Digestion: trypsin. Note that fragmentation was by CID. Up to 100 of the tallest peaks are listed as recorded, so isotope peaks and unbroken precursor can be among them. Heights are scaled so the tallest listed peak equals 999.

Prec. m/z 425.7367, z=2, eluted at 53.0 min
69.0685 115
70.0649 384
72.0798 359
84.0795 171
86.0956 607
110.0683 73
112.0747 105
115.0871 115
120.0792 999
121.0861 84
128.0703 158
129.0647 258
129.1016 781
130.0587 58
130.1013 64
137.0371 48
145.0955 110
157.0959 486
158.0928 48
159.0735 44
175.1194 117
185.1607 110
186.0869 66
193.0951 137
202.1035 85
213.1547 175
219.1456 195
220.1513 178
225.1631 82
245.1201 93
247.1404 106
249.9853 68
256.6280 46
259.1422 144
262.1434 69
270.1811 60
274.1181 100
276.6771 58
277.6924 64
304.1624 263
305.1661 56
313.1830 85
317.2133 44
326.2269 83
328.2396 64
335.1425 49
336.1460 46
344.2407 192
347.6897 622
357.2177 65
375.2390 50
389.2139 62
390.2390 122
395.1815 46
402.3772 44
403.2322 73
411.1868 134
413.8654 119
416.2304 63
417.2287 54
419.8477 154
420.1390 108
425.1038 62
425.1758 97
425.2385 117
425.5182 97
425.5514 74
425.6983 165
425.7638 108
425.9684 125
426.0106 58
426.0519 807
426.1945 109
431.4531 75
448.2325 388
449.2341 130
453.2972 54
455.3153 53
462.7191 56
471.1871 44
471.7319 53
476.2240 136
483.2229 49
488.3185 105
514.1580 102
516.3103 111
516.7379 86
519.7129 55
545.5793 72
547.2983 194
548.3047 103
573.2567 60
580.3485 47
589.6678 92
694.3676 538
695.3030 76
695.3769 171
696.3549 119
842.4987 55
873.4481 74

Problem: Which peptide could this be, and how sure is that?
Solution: GVFVLC(+57.02)R 98%

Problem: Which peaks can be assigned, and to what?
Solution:
mz,ion
72.0798,immonium V
86.0956,immonium L/I
120.0792,immonium F
129.1016,a2
157.0959,b2
158.0928,y1-NH3
175.1194,y1
304.1624,b3
305.1661,b3 13C
335.1425,y2
347.6897,y5++
375.2390,a4
403.2322,b4
417.2287,precursor-NH3++
448.2325,y3
449.2341,y3 13C
488.3185,a5
516.3103,b5
547.2983,y4
548.3047,y4 13C
694.3676,y5
695.3769,y5 13C